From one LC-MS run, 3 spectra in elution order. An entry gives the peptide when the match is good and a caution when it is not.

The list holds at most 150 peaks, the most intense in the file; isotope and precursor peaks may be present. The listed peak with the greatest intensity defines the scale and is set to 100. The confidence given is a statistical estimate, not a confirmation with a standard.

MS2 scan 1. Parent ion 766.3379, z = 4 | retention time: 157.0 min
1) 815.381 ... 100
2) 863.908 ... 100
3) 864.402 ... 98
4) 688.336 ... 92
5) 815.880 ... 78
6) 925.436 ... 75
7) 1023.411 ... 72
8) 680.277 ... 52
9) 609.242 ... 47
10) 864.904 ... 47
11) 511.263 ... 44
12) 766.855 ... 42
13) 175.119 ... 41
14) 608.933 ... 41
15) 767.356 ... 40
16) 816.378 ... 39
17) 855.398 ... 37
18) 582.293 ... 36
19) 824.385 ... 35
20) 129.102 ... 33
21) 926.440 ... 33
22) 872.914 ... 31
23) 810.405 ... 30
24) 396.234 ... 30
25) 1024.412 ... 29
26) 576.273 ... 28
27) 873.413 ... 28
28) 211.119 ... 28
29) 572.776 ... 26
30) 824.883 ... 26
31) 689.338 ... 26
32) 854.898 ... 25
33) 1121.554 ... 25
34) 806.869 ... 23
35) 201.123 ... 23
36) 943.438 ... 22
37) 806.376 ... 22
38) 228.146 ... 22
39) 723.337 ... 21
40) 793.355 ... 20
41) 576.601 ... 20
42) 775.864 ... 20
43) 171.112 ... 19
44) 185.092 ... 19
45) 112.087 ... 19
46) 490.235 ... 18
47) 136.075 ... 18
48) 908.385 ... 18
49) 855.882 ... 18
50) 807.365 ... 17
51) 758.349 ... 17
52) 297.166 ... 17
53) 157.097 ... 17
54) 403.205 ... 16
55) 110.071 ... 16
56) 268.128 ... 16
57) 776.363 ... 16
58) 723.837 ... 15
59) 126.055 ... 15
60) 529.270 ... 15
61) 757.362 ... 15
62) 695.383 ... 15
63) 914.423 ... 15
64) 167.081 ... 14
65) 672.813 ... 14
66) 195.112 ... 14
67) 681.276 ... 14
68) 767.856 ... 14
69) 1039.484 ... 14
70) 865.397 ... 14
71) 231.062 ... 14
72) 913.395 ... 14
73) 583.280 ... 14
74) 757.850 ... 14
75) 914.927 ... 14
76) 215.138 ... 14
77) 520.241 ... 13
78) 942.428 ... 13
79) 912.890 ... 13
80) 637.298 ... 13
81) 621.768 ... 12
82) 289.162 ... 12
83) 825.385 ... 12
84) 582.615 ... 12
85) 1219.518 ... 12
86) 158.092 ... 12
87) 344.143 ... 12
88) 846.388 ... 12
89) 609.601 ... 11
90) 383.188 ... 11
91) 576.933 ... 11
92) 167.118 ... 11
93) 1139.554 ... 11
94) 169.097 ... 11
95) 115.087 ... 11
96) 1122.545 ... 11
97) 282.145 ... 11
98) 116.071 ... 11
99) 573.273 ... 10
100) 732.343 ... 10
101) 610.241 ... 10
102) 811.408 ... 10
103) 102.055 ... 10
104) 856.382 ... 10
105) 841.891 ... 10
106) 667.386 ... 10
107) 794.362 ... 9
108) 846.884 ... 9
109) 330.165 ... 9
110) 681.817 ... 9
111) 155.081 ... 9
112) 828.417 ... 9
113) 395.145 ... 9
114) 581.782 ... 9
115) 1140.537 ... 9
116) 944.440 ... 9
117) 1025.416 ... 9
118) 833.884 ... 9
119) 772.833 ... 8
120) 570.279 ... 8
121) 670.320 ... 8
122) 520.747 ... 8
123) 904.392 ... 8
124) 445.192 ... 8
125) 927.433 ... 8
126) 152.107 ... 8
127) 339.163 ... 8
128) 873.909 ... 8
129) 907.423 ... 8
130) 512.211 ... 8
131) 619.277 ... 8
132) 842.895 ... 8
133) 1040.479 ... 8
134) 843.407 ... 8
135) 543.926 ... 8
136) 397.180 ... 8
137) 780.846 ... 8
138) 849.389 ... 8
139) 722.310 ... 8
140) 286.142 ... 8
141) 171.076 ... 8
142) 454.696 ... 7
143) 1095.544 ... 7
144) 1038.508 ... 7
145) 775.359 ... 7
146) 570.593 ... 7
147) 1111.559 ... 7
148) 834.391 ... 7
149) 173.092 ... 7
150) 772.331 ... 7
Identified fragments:
175.119	y1
289.162	y3
403.205	y4
490.235	y5
688.336	y7
621.768	y12 2+
772.331	y15 2+
912.890	y18 2+
608.933	y18 3+
228.146	b2
395.145	b3
609.242	b5
680.277	b6
793.355	b7
397.180	b7 2+
908.385	b8
454.696	b8 2+
1023.411	b9
512.211	b9 2+
619.277	b11 2+
158.092	y1-NH3
670.320	y7-H2O
757.362	y8-H3PO4
572.776	y12-H3PO4 2+
637.298	y13-H3PO4 2+
672.813	y14-H3PO4 2+
723.337	y15-H3PO4 2+
815.381	y17-H3PO4 2+
863.908	y18-H3PO4 2+
904.392	y18-NH3 2+
914.423	y19-H3PO4 2+
211.119	b2-NH3
297.166	b3-H3PO4
396.234	b4-H3PO4
511.263	b5-H3PO4
582.293	b6-H3PO4
695.383	b7-H3PO4
775.359	b7-H2O
810.405	b8-H3PO4
925.436	b9-H3PO4
155.081	internal TA-H2O
157.097	internal PS-CO
167.081	internal PS-H2O
167.118	internal PP-CO
173.092	internal TA
185.092	internal PS
195.112	internal PP
215.138	internal LT
231.062	internal DD
282.145	internal PPS
330.165	internal DLT
344.143	internal LDD
445.192	internal DDLT
102.055	immonium E
112.087	immonium R-NH3
573.273	y12-H3PO4 2+ isotope
610.241	b5 isotope
681.276	b6 isotope
689.338	y7 isotope
723.837	y15-H3PO4 2+ isotope
772.833	y15 2+ isotope
776.363	b7-H2O isotope
794.362	b7 isotope
811.408	b8-H3PO4 isotope
815.880	y17-H3PO4 2+ isotope
816.378	y17-H3PO4 2+ 2nd isotope
864.402	y18-H3PO4 2+ isotope
864.904	y18-H3PO4 2+ 2nd isotope
913.395	y18 2+ isotope
914.927	y19-H3PO4 2+ isotope
926.440	b9-H3PO4 isotope
1024.412	b9 isotope
1025.416	b9 2nd isotope
Likeliest peptide: ARS(ph)VDALDDLTPPSTAESGSRS(ph)PTSNGGR with an M+1 precursor (probable); else ARS(ph)VDALDDLTPPSTAESGS(ph)RSPTSNGGR with an M+1 precursor (outside chance)
Intensity explained: 62% | Bonds covered: 15 of 28 | Residues the ladder does not order: A1-R2, V4-D5, L10-T11, P12-S14, T15-E17, S18-S22, P23-T24

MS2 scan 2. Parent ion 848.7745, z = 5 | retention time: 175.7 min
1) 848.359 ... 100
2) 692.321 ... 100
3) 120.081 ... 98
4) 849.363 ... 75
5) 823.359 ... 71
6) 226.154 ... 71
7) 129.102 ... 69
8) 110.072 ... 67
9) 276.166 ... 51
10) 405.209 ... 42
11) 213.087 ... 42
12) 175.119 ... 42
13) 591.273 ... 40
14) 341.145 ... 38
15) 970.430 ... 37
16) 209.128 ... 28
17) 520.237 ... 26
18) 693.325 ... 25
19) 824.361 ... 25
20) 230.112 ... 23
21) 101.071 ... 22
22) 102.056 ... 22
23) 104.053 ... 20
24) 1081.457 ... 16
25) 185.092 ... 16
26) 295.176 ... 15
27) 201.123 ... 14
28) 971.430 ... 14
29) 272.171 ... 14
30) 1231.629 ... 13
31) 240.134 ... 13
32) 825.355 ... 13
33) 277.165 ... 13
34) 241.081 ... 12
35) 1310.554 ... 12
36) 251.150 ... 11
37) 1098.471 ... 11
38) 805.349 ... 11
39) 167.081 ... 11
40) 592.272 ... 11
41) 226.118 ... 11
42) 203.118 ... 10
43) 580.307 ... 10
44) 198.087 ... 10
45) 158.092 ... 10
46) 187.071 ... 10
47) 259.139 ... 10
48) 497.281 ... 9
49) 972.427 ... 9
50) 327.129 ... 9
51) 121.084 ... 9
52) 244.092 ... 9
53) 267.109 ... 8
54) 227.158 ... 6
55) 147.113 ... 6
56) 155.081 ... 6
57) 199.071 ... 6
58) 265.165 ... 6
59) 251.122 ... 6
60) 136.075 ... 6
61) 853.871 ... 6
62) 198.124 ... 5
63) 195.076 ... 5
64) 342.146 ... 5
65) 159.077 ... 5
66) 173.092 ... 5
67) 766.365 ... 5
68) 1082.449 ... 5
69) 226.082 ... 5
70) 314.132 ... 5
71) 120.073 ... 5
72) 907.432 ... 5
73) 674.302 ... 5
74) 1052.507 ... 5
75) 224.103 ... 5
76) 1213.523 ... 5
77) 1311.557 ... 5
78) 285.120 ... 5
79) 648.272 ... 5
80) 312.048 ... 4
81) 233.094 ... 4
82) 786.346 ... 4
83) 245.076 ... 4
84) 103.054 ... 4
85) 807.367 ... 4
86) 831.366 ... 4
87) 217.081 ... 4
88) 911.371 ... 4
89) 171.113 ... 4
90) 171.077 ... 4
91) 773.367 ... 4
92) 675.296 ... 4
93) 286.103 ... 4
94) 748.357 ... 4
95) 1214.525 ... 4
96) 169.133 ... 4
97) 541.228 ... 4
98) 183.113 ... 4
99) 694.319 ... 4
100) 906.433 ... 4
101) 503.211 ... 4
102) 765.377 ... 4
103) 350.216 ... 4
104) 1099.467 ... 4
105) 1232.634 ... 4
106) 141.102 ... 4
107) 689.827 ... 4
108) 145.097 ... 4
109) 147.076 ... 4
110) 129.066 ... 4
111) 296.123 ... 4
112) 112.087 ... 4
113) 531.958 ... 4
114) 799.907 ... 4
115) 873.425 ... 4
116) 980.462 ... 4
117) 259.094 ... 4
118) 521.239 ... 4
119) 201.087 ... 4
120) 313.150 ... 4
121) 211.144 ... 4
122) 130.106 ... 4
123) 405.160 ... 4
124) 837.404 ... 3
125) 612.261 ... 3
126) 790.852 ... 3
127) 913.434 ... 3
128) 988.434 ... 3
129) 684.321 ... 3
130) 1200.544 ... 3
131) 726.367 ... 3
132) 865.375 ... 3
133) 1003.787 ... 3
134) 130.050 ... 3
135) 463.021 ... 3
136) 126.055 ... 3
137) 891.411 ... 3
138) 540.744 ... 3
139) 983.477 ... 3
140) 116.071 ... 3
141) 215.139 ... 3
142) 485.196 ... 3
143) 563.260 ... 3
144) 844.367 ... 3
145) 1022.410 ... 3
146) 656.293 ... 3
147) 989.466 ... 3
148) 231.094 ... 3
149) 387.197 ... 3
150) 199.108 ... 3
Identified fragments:
175.119	y1
276.166	y2
405.209	y3
520.237	y4
591.273	y5
692.321	y6
823.359	y7
970.430	y8
1213.523	y10
1003.787	y26 3+
226.154	b2
563.260	b5
158.092	y1-NH3
259.139	y2-NH3
387.197	y3-H2O
503.211	y4-NH3
675.296	y6-NH3
805.349	y7-H2O
1081.457	y9-NH3
540.744	y9-H2O 2+
209.128	b2-NH3
295.176	b3-H3PO4
580.307	b6-H3PO4
766.365	b8-H3PO4
837.404	b9-H3PO4
853.871	b16-H3PO4 2+
145.097	internal TA-CO
155.081	internal TA-H2O
159.077	internal GE-CO
171.113	internal GL
173.092	internal TA
185.092	internal PD-CO
187.071	internal GE
199.071	internal ES-H2O
199.108	internal TP
201.087	internal EA
213.087	internal PD
217.081	internal ES
233.094	internal MT
244.092	internal DQ
245.076	internal DE
251.150	internal HL
296.123	internal TPD-H2O
314.132	internal TPD
341.145	internal PDQ
350.216	internal VHL
405.160	internal SSET
101.071	immonium Q
102.056	immonium E
104.053	immonium M
110.072	immonium H
112.087	immonium R-NH3
120.081	immonium F
121.084	immonium F isotope
227.158	b2 isotope
342.146	internal PDQ isotope
521.239	y4 isotope
592.272	y5 isotope
693.325	y6 isotope
824.361	y7 isotope
971.430	y8 isotope
972.427	y8 2nd isotope
1214.525	y10 isotope
Likeliest peptide: KPS(ph)GLN(deam)GEAS(ph)KSQEMVHLVNKESSETPDQFMTADETR with an M+1 precursor (probable)
Intensity explained: 62% | Bonds covered: 12 of 36 | Residues the ladder does not order: K1-P2, S3-L5, N6-K11, S12-P27, D28-Q29

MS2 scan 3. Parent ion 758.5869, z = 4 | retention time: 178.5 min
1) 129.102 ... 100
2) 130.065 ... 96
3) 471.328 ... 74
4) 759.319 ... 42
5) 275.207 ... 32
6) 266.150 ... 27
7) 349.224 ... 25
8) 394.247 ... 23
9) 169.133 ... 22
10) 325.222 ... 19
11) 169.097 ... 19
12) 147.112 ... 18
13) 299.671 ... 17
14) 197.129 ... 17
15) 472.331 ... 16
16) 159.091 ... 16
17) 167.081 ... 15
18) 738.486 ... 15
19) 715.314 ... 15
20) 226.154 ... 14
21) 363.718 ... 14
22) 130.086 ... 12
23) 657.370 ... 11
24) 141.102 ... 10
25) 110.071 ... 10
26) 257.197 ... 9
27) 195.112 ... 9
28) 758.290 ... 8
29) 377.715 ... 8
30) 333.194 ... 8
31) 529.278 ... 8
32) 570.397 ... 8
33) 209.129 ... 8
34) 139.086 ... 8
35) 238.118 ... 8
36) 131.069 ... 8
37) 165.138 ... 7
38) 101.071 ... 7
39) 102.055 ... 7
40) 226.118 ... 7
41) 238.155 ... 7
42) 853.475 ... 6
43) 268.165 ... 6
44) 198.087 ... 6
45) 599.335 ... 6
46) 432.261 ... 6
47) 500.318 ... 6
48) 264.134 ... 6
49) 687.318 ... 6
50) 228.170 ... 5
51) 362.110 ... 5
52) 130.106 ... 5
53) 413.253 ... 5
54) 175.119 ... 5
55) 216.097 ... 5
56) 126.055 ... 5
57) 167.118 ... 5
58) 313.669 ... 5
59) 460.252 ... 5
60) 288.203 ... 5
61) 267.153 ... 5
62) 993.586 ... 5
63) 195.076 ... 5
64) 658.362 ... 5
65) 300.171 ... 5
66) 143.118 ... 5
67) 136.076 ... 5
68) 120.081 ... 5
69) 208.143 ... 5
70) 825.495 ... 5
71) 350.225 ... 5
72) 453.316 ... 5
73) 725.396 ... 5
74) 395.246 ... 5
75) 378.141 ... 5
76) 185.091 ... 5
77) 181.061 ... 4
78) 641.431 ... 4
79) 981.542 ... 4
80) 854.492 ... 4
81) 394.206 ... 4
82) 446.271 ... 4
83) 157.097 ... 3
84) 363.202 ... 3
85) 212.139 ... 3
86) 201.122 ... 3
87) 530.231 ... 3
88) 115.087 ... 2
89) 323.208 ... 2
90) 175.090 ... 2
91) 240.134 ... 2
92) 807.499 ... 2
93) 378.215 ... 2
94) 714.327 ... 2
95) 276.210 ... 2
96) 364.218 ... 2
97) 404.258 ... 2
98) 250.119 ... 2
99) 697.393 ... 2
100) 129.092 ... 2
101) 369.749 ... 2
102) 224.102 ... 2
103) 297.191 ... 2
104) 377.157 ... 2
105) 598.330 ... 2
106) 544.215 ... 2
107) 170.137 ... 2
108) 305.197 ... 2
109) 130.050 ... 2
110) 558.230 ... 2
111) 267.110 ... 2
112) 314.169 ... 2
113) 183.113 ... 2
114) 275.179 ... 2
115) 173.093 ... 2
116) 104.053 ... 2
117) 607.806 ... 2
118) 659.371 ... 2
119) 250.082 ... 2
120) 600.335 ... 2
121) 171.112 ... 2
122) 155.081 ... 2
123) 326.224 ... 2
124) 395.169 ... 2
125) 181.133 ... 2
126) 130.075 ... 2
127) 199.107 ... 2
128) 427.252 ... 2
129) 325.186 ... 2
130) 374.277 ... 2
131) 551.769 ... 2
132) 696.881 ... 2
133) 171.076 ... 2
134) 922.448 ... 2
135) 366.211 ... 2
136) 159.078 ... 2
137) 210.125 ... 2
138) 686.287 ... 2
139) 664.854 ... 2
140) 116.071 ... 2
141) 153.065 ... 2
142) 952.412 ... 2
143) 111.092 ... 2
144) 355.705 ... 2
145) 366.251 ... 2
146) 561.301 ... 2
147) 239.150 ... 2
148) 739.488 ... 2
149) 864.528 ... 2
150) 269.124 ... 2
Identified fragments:
147.112	y1
275.207	y2
374.277	y3
471.328	y4
570.397	y5
641.431	y6
738.486	y7
369.749	y7 2+
226.154	b2
323.208	b3
394.247	b4
129.102	y1-H2O
130.086	y1-NH3
257.197	y2-H2O
453.316	y4-H2O
807.499	y8-H3PO4
404.258	y8-H3PO4 2+
993.586	y9-H3PO4
696.881	y13-H3PO4 2+
208.143	b2-H2O
209.129	b2-NH3
305.197	b3-H2O
657.370	b7-H3PO4
377.715	b8-H3PO4 2+
427.252	b9-H3PO4 2+
981.542	b10-H3PO4
366.251	a4
266.150	internal PPA
268.165	internal PAV
325.186	internal PVQ
325.222	internal PVK
362.110	internal PPS(ph)
363.202	internal PPAP
460.252	internal PPAPP
558.230	internal PPS(ph)PV
686.287	internal PPS(ph)PVQ
101.071	immonium Q
159.091	immonium W
267.153	internal PPA isotope
276.210	y2 isotope
326.224	internal PVK isotope
378.215	b8-H3PO4 2+ isotope
472.331	y4 isotope
739.488	y7 isotope
Likeliest peptide: KPPAPPS(ph)PVQS(ph)QS(ph)PSTNWS(ph)PAVPVKK (outside chance); else KPPAPPS(ph)PVQSQS(ph)PS(ph)TNWS(ph)PAVPVKK (outside chance); else KPPAPPS(ph)PVQSQS(ph)PST(ph)NWS(ph)PAVPVKK (outside chance); else KPPAPPS(ph)PVQS(ph)QSPS(ph)TNWS(ph)PAVPVKK (outside chance)

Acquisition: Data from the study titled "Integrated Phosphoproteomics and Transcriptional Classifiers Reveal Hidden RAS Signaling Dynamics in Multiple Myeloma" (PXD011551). Species sampled: Homo sapiens. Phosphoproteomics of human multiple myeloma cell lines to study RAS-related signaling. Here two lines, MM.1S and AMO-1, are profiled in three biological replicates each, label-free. The sample: health: multiple myeloma; strain: MM.1S; extract: phosphopeptide enrichment (Fe3+-IMAC). Enzymatic digestion was performed using trypsin. Fragmentation by HCD; spectra measured on Q Exactive Plus.